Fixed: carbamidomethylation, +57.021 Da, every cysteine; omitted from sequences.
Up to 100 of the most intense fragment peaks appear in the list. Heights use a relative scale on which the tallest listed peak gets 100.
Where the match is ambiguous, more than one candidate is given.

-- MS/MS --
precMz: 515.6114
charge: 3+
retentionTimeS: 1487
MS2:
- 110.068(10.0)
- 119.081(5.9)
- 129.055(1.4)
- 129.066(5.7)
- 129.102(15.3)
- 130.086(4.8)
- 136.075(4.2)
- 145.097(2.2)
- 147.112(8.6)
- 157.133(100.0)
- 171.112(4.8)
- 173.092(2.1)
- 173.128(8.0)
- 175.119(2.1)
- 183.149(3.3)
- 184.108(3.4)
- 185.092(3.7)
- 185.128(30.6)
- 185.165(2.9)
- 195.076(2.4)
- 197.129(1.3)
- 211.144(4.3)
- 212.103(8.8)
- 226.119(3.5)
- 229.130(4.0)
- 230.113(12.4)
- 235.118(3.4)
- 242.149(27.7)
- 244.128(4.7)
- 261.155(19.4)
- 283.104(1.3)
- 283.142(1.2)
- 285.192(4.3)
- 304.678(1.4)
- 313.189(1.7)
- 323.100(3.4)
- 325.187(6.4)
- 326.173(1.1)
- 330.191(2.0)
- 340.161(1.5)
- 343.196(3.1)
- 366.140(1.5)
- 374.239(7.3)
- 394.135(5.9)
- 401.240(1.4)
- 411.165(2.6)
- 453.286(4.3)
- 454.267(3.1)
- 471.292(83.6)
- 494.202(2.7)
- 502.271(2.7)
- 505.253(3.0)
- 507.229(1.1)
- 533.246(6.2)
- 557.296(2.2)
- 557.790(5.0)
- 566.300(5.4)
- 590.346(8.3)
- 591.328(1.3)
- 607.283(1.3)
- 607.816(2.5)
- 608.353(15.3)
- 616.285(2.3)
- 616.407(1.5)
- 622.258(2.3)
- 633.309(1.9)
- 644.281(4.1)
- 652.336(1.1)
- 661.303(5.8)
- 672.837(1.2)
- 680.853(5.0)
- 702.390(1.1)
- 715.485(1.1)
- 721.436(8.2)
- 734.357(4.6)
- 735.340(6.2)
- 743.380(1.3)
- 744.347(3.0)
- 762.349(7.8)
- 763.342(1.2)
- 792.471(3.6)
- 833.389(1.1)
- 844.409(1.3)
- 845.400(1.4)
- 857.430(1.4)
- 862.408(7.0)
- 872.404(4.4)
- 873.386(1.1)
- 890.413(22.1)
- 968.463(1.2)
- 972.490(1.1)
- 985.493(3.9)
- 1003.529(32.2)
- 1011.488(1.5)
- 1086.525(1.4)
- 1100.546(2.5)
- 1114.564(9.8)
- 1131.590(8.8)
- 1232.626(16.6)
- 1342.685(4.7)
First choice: ALGATQN(-nh3)GGALHPLNK (confidence 70%)
Precursor neutral mass: 1543.812 Da
Fragment matches:
ion	m/z
immonium H	110.068
GA internal	129.066
y1-H2O	129.102
y1-NH3	130.086
AT-CO internal	145.097
y1	147.112
a2	157.133
LG internal	171.112
AT internal	173.092
PL-CO internal	183.149
b2	185.128
PL internal	211.144
TQ-H2O internal	212.103
TQ internal	230.113
HP internal	235.118
b3	242.149
y2-NH3	244.128
y2	261.155
QN(-nh3)G internal	283.104
a4	285.192
y5 2+	304.678
b4	313.189
PLN internal	325.187
LGAT internal	343.196
y3	374.239
y4-NH3	454.267
y4	471.292
y10 2+	502.271
y11-NH3 2+	557.790
y11 2+	566.300
y5-NH3	591.328
y12-H2O 2+	607.816
y5	608.353
y13 2+	652.336
y14 2+	680.853
y6	721.436
b9-H2O	735.340
y7	792.471
y10	1003.529
y11-NH3	1114.564
y11	1131.590
y12	1232.626
y14-H2O	1342.685

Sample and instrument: The sample comes from Sordaria macrospora. Conditions of this sample: strain: R19027 (wild type); genotype: wild type; genome: PRJNA391581; material: mycelium; time: 7 days; medium: BMM liquid medium; method: trypsin digestion, pH 8. Protein cleavage by trypsin.